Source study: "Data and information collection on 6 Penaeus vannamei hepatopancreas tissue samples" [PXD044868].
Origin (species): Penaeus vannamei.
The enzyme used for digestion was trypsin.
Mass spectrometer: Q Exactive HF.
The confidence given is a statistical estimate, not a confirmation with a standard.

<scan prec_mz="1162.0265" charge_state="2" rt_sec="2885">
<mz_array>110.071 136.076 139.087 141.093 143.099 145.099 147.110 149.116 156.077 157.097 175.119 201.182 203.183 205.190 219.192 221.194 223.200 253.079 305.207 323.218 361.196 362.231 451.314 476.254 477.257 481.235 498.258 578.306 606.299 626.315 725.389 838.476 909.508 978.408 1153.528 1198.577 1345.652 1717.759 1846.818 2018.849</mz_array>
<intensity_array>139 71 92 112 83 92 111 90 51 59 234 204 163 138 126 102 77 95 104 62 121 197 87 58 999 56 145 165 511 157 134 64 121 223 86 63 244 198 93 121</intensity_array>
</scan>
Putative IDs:
1. (itraq8)-GDEPC(cam)DFC(cam)EAIVQHWR (prob. 0.99)
Modifications: an iTRAQ 8-plex tag on the N-terminus, carbamidomethylation on C5 and carbamidomethylation on C8 | Molecular formula: C93[13C]7H147N28[15N]O31S2 | Precursor error: -3.4 ppm | Explained intensity: 65% | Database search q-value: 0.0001 | Order taken from the database: P4-D6, C8-E9
Fragment ions: 175.119 y1 +R, 361.196 y2 +W, 498.258 y3 +H, 626.315 y4 +Q, 725.389 y5 +V, 838.476 y6 +I, 909.508 y7 +A, 1198.577 y9 +C(cam)E, 1345.652 y10 +F, 1717.759 y13 +PC(cam)D, 1846.818 y14 +E, 362.231 b1 +(itraq8)-G, 477.257 b2 +D, 606.299 b3 +E, 978.408 b6 +PC(cam)D, 481.235 y3-NH3, 578.306 a3, 1153.528 precursor-NH3^2+, 110.071 imm(H)